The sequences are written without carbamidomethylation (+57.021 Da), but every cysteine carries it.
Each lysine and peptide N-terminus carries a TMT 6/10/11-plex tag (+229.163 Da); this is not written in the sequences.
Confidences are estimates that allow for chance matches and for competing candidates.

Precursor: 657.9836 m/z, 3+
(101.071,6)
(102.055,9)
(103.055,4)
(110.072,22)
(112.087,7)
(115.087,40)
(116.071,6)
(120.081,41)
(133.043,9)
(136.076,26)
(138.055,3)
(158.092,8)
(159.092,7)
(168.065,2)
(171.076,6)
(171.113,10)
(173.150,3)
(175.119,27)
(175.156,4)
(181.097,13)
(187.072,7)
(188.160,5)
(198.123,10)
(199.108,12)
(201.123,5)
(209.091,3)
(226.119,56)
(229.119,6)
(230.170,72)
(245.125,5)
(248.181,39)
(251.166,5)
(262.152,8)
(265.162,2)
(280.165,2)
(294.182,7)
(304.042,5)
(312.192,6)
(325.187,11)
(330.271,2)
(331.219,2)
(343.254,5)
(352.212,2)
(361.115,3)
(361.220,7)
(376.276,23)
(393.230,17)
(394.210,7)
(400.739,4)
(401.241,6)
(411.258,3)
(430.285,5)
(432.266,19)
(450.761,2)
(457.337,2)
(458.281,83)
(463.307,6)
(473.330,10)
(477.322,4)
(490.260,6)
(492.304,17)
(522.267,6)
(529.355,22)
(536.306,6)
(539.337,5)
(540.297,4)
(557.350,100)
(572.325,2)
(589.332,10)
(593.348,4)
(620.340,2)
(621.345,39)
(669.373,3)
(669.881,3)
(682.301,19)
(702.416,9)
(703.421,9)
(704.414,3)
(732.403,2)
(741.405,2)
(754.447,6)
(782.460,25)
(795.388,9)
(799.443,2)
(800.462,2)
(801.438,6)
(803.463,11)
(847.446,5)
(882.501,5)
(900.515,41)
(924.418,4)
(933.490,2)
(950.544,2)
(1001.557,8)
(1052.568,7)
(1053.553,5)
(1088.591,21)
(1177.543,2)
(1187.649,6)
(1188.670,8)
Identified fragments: [(102.06, "imm E"), (112.09, "imm R-NH3"), (120.08, "imm F"), (133.04, "imm C(cam)"), (136.08, "imm Y"), (158.09, "y(1)-NH3"), (175.12, "y(1)"), (230.17, "cleaved tag"), (393.23, "b(1)"), (492.30, "b(2)"), (522.27, "y(4)"), (593.35, "a(3)"), (621.35, "b(3)"), (682.30, "y(5)"), (795.39, "y(6)"), (801.44, "b(5)-H2O"), (924.42, "y(7)"), (933.49, "b(6)"), (1177.54, "b(8)")]
Proposed sequence: YVEPTNDEICEAFR [99%]
Molecular formula: C83[13C]4H131N20[15N]O29S
Calculated monoisotopic mass: 1970.9247 Da
Error: +2.2 ppm
Explained intensity: 27%
Bonds covered: 9 of 13
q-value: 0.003
Precursor neutral mass: 1970.929 Da
Specificity: one end was not made by the enzyme

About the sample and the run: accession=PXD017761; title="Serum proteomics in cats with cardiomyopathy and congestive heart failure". The sample originates from Felis catus. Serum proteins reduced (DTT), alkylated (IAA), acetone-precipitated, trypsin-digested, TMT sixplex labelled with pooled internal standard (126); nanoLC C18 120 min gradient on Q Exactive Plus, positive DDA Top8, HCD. Sample details: material: serum. Digestion: trypsin.